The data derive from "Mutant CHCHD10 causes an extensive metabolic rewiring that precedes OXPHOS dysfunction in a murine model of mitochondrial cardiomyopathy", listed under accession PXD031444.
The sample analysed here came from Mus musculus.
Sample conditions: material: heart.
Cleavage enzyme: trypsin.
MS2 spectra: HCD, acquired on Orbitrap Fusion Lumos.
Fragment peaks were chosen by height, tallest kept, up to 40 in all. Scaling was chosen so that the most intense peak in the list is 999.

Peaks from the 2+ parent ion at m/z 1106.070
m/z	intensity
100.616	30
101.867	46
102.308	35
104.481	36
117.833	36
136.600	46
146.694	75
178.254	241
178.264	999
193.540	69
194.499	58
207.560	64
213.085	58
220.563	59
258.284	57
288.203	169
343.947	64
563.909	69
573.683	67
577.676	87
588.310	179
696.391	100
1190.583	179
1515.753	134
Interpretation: (tmtpro)-LYDPLDGMVSIDGQDIR [0.90]
Theoretical neutral mass: 2210.1214 Da
Intensity explained: 26%
Source protein: ATP-dependent translocase ABCB1 (Abcb1a, P21447)
Residues: 439-455
Measured neutral mass: 2210.125 Da
Stretches of unproven order: L1-D3, P4-D6, G7-D12, G13-D15, I16-R17
What each peak is: 288.203: y2, 588.310: y5, 696.391: b3, 1190.583: y11, 1515.753: y14